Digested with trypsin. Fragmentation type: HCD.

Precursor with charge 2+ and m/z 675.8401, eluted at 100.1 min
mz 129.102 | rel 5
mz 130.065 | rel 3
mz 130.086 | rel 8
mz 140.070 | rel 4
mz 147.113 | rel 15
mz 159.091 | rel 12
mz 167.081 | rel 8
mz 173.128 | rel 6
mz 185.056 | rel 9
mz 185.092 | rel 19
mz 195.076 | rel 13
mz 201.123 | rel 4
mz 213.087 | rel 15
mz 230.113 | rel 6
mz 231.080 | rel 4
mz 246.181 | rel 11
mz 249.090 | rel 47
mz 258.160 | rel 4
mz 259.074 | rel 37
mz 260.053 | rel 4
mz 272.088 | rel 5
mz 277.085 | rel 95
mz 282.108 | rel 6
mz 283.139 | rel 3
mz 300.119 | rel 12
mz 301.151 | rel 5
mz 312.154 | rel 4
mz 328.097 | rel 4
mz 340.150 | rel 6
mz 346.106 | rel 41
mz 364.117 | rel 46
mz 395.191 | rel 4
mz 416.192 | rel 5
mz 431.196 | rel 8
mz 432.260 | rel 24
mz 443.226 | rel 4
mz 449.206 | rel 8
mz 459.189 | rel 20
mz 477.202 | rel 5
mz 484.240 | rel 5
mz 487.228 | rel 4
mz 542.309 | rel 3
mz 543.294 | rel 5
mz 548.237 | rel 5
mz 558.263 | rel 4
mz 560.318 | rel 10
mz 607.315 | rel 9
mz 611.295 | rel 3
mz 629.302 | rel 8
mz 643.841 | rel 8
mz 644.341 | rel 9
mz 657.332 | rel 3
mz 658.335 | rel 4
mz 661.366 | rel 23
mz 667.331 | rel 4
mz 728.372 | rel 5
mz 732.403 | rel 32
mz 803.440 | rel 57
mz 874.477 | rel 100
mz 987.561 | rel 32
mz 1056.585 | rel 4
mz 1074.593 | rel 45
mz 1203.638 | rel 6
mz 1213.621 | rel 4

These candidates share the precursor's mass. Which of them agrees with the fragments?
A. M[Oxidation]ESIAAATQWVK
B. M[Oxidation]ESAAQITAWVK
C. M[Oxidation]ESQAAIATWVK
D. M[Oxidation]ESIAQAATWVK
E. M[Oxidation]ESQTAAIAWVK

Choice A (M[Oxidation]ESIAAATQWVK).

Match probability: 99%
Assigned peaks:
mz,ion
874.477,y8
277.085,b2
803.440,y7
249.090,a2
364.117,b3
1074.593,y10
346.106,b3-H2O
259.074,b2-H2O
732.403,y6
987.561,y9
432.260,y3
661.366,y5
459.189,b4-H2O
147.113,y1
213.087,b2-CH4SO
159.091,immonium W
300.119,b3-CH4SO
246.181,y2
560.318,y4
644.341,y5-NH3
643.841,parent-CH4SO 2+
449.206,a4
130.086,y1-NH3
1203.638,y11
230.113,int TQ
173.128,int SI-CO
548.237,b5
543.294,y4-NH3
477.202,b4
416.192,int TQW
129.102,y1-H2O
301.151,int ATQ
484.240,b5-CH4SO
487.228,int ATQW
1056.585,y10-H2O
667.331,parent-NH3 2+
201.123,int SI
283.139,int ATQ-H2O
542.309,y4-H2O